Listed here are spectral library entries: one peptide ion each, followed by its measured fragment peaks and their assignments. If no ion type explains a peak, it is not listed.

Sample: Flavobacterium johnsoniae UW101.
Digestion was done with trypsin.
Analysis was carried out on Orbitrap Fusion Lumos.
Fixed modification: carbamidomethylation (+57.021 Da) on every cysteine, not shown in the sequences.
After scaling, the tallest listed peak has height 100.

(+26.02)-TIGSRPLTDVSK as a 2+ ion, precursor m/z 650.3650
129.102;37% <y1-H2O>
130.085;20% <y1-NH3>
147.112;57% <y1>
213.159;70% <a2>
216.134;19% <y2-H2O>
217.118;5% <y2-NH3>
234.144;84% <y2>
241.154;16% <b2>
315.202;4% <y3-H2O>
333.212;41% <y3>
448.240;7% <y4>
484.263;8% <b9 2+>
541.308;7% <b5>
549.287;5% <y5>
586.834;22% <y11 2+>
641.361;7% <parent-H2O 2+>
741.410;4% <y7-H2O>
759.422;10% <y7>
852.493;5% <b8>
967.517;100% <b9>
1041.565;13% <y10-H2O>
1042.555;16% <y10-NH3>
1059.575;69% <y10>
1066.585;37% <b10>
1125.623;9% <a11>
1153.616;27% <b11>
Confidence in the match: strong, 85%

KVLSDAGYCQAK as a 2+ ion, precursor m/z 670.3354
129.102;100% <y1-H2O>
130.086;3% <y1-NH3>
133.042;3% <Imm-C(cam)>
136.075;5% <Imm-Y>
147.112;7% <y1>
200.175;4% <a2>
210.160;6% <b2-H2O>
211.144;7% <b2-NH3>
218.150;8% <y2>
228.170;13% <b2>
289.096;4% <internal CQ>
313.259;5% <a3>
323.244;12% <b3-H2O>
328.197;3% <y3-H2O>
329.181;4% <y3-NH3>
341.254;9% <b3>
346.208;7% <y3>
360.132;3% <internal CQA>
410.276;3% <b4-H2O>
428.283;2% <b4>
489.211;3% <y4-NH3>
506.238;14% <y4>
543.312;6% <b5>
614.349;5% <b6>
661.332;5% <parent-H2O 2+>
661.825;5% <parent-NH3 2+>
726.322;19% <y6>
797.359;29% <y7>
834.433;6% <b8>
895.357;3% <y8-NH3>
912.386;21% <y8>
981.414;4% <y9-H2O>
999.418;64% <y9>
1112.501;89% <y10>
1122.525;5% <b10>
1193.556;5% <b11>
1211.568;29% <y11>
Confidence in the match: very strong, 99%